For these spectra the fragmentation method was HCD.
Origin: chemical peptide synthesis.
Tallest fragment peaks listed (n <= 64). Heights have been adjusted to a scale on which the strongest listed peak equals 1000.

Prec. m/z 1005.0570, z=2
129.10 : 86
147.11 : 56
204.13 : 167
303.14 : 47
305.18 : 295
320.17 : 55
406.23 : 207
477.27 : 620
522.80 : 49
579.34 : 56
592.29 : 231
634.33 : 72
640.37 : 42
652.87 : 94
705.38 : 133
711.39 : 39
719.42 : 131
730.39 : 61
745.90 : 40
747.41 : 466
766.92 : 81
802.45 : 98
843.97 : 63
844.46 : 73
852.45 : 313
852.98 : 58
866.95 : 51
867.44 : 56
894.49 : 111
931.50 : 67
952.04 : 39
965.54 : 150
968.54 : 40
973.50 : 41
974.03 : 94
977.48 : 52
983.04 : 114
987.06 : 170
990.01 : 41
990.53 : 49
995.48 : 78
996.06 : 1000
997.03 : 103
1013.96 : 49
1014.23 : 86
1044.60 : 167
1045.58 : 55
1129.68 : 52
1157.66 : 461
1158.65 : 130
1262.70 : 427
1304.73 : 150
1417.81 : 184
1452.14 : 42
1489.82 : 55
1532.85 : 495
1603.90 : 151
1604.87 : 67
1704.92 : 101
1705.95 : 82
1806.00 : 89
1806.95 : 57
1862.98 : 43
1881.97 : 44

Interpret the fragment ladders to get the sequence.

Precursor record: m/z 1005.0570 | charge 2+ | neutral mass 2008.099 Da.

Here is the y series, read from the C-terminus and starting from water plus a proton (19.018):
y1 147.11: +128.09 = K
y2 204.13: +57.02 = G
y3 305.18: +101.05 = T
y4 406.23: +101.05 = T
y5 477.27: +71.04 = A
y6 592.29: +115.02 = D
y7 705.38: +113.09 = L/I
y8 852.45: +147.07 = F
y9 965.54: +113.09 = L/I
y? 1262.70: +297.16 = an unread stretch
y? 1489.82: +227.12 = a gap (could be A + R, or L/I + N, or Q + V, in either order)
The whole peptide (MH+) lies 519.29 above the last y ion, matching an unread stretch

b series (read from the N-terminus; start 1.007, a proton):
b2 320.17: +319.16 = a gap (could be R + Y, in either order)
b? 634.33: +314.16 = a gap (could be K + W, in either order)
b? 747.41: +113.08 = L/I
b? 844.46: +97.05 = P
b? 931.50: +87.04 = S
b? 1044.60: +113.10 = L/I
b? 1304.73: +260.13 = a gap (could be L/I + M(+15.99), or P + Y, in either order)
b? 1417.81: +113.08 = L/I
b? 1532.85: +115.04 = D
b? 1603.90: +71.05 = A
b? 1806.00: +202.10 = a mass that would fit T + T
What is left from the last b ion to MH+ less water: 185.10 = a gap (could be A + N, or G + Q, in either order)

From b 320.17, y 1489.82 and the neutral mass: 200.12 = a gap (could be L/I + S, or T + V, in either order)
From b 634.33, y 1489.82 and the neutral mass: 114.04 = N

That gives <319.16><200.12>NLPSLLFLDATTGK; these steps do not settle the rest. Mass does not tell L from I, so L stands for either.

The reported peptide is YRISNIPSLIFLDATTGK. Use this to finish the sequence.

319.16 Da is YR, whose residues add up to 319.164.
200.12 Da is IS, whose residues add up to 200.116.
Total: 2008.099 Da calculated, 2008.099 Da from the precursor.

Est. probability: 99%
Identified fragments:
129.10	y1-H2O
147.11	y1
204.13	y2
303.14	b2-NH3
305.18	y3
320.17	b2
406.23	y4
477.27	y5
522.80	b9++
579.34	b10++
592.29	y6
634.33	b5
652.87	b11++
705.38	y7
719.42	a6
730.39	b6-NH3
747.41	b6
766.92	b13++
802.45	b14++
843.97	b15-H2O++
844.46	b7
852.45	y8
852.98	b15++
894.49	b16-H2O++
931.50	b8
965.54	y9
996.06	p-H2O++
1044.60	b9
1129.68	a10
1157.66	b10
1262.70	y12
1304.73	b11
1417.81	b12
1489.82	y14
1532.85	b13
1603.90	b14
1704.92	b15
1806.00	b16
1862.98	b17